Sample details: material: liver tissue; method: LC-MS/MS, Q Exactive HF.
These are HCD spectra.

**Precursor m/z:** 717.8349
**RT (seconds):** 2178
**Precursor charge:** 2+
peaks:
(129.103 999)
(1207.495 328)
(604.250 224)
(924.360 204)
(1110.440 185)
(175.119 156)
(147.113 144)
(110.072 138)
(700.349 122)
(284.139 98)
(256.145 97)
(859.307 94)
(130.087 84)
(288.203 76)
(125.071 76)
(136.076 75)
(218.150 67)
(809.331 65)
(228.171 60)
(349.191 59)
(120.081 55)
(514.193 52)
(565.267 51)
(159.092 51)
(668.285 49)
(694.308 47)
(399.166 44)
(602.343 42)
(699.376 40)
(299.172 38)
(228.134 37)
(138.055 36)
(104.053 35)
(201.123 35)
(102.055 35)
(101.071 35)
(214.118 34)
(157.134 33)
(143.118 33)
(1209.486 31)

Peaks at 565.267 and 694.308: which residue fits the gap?
Spacing 129.041 -> glutamate (E), residue mass 129.043.

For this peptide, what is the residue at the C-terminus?
Lysine, symbol K.

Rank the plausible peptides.
- VKPWDDETDMAK - firm, 99%

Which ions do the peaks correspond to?
129.103 is y1-H2O, 1207.495 is y10, 604.250 is y10++, 924.360 is y8, 1110.440 is y9, 147.113 is y1, 284.139 is internal PW, 256.145 is internal PW-CO, 130.087 is y1-NH3, 218.150 is y2, 809.331 is y7, 228.171 is b2, 349.191 is y3, 514.193 is internal PWDD, 565.267 is y5, 159.092 is imm. W, 694.308 is y6, 399.166 is internal PWD, 104.053 is imm. M, 201.123 is y2-NH3, 102.055 is imm. E

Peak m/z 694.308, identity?
Ion: y6. m/z: 694.308. Corresponds to the last 6 residues (ETDMAK), charge 1+.

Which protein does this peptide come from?
Elongation factor 1-beta (EEF1B2, P24534), residues 146 to 157.

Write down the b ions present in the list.
b2.